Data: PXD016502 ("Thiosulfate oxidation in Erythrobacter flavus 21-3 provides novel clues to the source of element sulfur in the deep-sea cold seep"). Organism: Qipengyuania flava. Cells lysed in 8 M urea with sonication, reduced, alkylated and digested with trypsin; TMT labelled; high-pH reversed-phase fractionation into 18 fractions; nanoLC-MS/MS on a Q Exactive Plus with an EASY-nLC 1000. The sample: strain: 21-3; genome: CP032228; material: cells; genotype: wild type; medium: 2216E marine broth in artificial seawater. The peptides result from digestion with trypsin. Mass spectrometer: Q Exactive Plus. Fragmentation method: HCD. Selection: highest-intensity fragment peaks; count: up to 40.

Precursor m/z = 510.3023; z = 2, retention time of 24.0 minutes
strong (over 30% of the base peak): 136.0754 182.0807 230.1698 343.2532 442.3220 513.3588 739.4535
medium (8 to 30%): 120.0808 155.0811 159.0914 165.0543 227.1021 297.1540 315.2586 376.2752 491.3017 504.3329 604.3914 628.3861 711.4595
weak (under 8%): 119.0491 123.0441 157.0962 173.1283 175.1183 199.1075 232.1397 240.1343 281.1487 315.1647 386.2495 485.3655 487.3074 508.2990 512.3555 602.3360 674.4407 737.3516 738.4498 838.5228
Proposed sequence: (+229.16)-IVAPEVY 95%
Modifications: a TMT 6/10/11-plex tag on the N-terminus
Elemental formula: C46[13C]4H79N8[15N]O13
Precursor mass error: -0.1 ppm
Species: Qipengyuania flava
Precursor neutral mass: 1018.590 Da
Specificity: one end was not made by the enzyme
Peak identities: {"b3": 513.3588, "b5": 739.4535, "b2": 442.3220, "imm(Y)": 136.0754, "y1": 182.0807, "whole tag": 230.1698, "b1": 343.2532, "a5": 711.4595, "a1": 315.2586, "internal-PE": 227.1021, "y2": 281.1487, "b6": 838.5228, "a3": 485.3655, "internal-PE-CO": 199.1075}